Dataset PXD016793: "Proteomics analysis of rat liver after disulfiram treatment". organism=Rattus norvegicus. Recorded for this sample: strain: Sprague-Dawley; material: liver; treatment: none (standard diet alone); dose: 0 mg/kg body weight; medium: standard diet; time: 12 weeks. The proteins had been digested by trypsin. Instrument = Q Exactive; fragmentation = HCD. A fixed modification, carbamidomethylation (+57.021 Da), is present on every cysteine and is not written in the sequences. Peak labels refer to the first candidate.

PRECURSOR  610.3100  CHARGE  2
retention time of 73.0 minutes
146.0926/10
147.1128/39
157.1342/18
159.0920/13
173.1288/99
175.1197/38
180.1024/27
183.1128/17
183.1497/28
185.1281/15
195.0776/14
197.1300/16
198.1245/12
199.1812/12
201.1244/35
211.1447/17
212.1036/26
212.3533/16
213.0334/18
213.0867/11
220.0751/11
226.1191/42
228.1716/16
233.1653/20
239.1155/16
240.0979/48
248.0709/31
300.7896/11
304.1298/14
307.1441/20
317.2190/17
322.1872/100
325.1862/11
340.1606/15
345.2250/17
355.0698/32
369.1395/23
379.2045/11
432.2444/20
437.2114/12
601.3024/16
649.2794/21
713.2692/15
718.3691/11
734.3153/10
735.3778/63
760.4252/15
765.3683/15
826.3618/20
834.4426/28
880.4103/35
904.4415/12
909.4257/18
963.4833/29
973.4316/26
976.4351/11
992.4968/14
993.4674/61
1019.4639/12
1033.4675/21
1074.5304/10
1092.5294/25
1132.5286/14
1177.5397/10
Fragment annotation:
mz,ion
175.1197,y1 +R
322.1872,y2 +F
437.2114,y3 +D
735.3778,y6 +GQL
834.4426,y7 +V
963.4833,y8 +E
1074.5304,y9-NH3
239.1155,b2-H2O
240.0979,b2-NH3
369.1395,b3-NH3
880.4103,b8-H2O
601.3024,parent-H2O(2+)
Proposed peptide: QQEVGQLDFR
How sure: 99%
Competing matches: n/a
PTMs: none | Molecular formula: C52H82N16O18 | Calculated mass: 1218.5993 Da | Error: +5.0 ppm | Bonds covered: 6 of 9 | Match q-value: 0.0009 | Protein match: Myosin light chain kinase, smooth muscle (Mylk, D3ZFU9) | Measured neutral mass: 1218.605 Da